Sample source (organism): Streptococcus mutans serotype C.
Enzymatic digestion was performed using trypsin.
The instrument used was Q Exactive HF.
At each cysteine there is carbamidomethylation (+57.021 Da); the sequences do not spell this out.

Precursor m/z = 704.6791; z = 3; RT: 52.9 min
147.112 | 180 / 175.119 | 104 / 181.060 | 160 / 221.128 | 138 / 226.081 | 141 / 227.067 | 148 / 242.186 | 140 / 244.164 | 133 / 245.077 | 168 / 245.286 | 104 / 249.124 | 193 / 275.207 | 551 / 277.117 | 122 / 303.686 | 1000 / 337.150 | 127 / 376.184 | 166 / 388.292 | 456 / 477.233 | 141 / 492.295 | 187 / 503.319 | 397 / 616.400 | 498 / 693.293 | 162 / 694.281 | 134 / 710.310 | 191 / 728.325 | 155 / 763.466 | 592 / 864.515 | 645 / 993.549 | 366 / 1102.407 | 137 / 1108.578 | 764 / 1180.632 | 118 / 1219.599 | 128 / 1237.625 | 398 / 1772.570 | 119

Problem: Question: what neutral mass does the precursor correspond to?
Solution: With 1.00728 as the proton mass, (m/z − 1.00728) × 3 = 2111.015 Da.

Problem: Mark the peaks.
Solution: 147.11 -> y1, 221.13 -> int TF-CO, 226.08 -> b2-H2O, 227.07 -> b2-NH3, 242.19 -> int IK, 245.08 -> int ED, 249.12 -> int TF, 275.21 -> y2, 277.12 -> int FE, 376.18 -> int FLD, 388.29 -> y3, 477.23 -> int TFLD, 503.32 -> y4, 616.40 -> y5, 710.31 -> b6-H2O, 728.33 -> b6, 763.47 -> y6, 864.52 -> y7, 993.55 -> y8, 1108.58 -> y9, 1219.60 -> y10-H2O, 1237.63 -> y10

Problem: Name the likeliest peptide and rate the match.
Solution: ENKQNNFEDETFLDIKK
Posterior probability: 99%

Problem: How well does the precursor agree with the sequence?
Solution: Error in ppm: -0.8 (calculated m/z 704.6796).

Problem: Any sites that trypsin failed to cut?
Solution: The peptide has 2, after K3 and K16.

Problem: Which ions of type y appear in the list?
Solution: y1, y2, y3, y4, y5, y6, y7, y8, y9 and y10.